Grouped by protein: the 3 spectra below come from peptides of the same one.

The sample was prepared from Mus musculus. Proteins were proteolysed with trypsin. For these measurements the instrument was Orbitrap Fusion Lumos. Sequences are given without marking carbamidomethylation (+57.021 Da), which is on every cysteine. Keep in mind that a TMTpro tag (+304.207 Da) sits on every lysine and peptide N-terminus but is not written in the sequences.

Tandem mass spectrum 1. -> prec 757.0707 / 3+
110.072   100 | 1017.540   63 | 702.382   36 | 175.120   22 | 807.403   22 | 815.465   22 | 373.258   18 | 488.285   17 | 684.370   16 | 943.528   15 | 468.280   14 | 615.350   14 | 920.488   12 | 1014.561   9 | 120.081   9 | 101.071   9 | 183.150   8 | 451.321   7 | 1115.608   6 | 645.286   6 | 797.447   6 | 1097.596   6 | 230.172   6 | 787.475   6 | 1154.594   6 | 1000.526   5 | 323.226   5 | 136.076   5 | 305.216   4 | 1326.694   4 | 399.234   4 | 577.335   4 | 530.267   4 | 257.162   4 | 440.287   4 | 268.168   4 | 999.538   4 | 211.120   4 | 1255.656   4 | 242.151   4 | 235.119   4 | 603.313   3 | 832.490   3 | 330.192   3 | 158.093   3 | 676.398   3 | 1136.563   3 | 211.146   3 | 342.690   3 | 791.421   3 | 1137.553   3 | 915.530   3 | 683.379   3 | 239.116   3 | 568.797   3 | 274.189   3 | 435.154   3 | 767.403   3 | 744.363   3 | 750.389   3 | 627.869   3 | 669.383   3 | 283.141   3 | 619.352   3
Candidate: YFSLQATHPLGFDDVVR
Certainty: almost certain, 99%
Fragment ions: 101.071 [imm Q], 110.072 [imm H], 120.081 [imm F], 136.076 [imm Y], 158.093 [y1-NH3+], 175.120 [y1+], 183.150 [int PL-CO], 211.120 [int TH-CO], 211.146 [int PL], 235.119 [int HP], 239.116 [int TH], 242.151 [int LQ], 257.162 [y2-NH3+], 268.168 [int PLG], 274.189 [y2+], 305.216 [whole tag], 373.258 [y3+], 435.154 [int GFDD], 440.287 [a1+], 468.280 [b1+], 488.285 [y4+], 530.267 [int PLGFD], 568.797 [y10-H2O++], 603.313 [y5+], 615.350 [b2+], 645.286 [int PLGFDD], 684.370 [b3-H2O+], 702.382 [b3+], 750.389 [y6+], 787.475 [a4+], 807.403 [y7+], 815.465 [b4+], 915.530 [a5+], 920.488 [y8+], 943.528 [b5+], 999.538 [y9-H2O+], 1014.561 [b6+], 1017.540 [y9+], 1097.596 [b7-H2O+], 1115.608 [b7+], 1154.594 [y10+], 1255.656 [y11+], 1326.694 [y12+]

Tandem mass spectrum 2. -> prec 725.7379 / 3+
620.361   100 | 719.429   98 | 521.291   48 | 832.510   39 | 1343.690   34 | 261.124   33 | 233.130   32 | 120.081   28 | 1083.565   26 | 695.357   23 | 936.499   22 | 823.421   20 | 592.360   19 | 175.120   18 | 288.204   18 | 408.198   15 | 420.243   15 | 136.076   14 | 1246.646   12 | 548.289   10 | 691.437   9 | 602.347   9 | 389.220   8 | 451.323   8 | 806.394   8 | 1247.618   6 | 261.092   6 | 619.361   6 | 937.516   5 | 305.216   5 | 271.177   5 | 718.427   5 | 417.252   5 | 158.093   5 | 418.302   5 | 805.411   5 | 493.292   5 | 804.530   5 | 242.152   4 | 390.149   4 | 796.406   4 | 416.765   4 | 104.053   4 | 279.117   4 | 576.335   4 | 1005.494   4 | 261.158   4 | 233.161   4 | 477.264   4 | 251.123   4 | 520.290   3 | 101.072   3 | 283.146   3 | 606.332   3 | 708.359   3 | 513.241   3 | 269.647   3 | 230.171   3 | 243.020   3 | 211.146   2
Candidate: DTVVLPYFLQFMELR
Certainty: almost certain, 99%
Fragment ions: 101.072 [imm Q], 104.053 [imm M], 120.081 [imm F], 136.076 [imm Y], 158.093 [y1-NH3+], 175.120 [y1+], 211.146 [int LP], 233.130 [int PY-CO], 242.152 [int LQ], 251.123 [int FM-CO], 261.092 [int ME], 261.124 [int PY], 271.177 [y2-NH3+], 279.117 [int FM], 288.204 [y2+], 305.216 [whole tag], 389.220 [int FLQ], 417.252 [y3+], 420.243 [b1+], 493.292 [a2+], 521.291 [b2+], 548.289 [y4+], 592.360 [a3+], 602.347 [b3-H2O+], 620.361 [b3+], 691.437 [a4+], 695.357 [y5+], 719.429 [b4+], 796.406 [int PYFLQF], 805.411 [y6-H2O+], 806.394 [y6-NH3+], 823.421 [y6+], 832.510 [b5+], 936.499 [y7+], 1083.565 [y8+], 1343.690 [y10+]

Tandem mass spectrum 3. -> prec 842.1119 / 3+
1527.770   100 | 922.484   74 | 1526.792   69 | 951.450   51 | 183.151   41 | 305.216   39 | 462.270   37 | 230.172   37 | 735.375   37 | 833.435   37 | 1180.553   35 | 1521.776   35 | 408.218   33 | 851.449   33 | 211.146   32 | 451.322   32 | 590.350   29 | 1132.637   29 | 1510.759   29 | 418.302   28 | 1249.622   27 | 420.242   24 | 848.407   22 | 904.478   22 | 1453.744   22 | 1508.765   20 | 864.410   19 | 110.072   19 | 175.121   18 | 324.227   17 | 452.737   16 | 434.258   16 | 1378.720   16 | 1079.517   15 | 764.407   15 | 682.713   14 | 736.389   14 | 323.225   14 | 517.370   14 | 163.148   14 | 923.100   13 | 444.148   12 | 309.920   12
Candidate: LGDSSSAPLLVTQSEGTDLSSR
Certainty: almost certain, 99%
Fragment ions: 175.121 [y1+], 305.216 [whole tag], 418.302 [b1+], 462.270 [y4+], 590.350 [b3+], 735.375 [y7+], 764.407 [b5+], 833.435 [b6-H2O+], 851.449 [b6+], 864.410 [y8+], 904.478 [b7-H2O+], 922.484 [b7+], 951.450 [y9+], 1079.517 [y10+], 1132.637 [b9+], 1180.553 [y11+]

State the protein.
A-kinase anchor protein 10, mitochondrial (Akap10, O88845).

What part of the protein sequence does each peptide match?
DTVVLPYFLQFMELR (132-146), LGDSSSAPLLVTQSEGTDLSSR (207-228), YFSLQATHPLGFDDVVR (442-458).

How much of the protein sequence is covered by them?
In residues: 54 of 662, or 8%.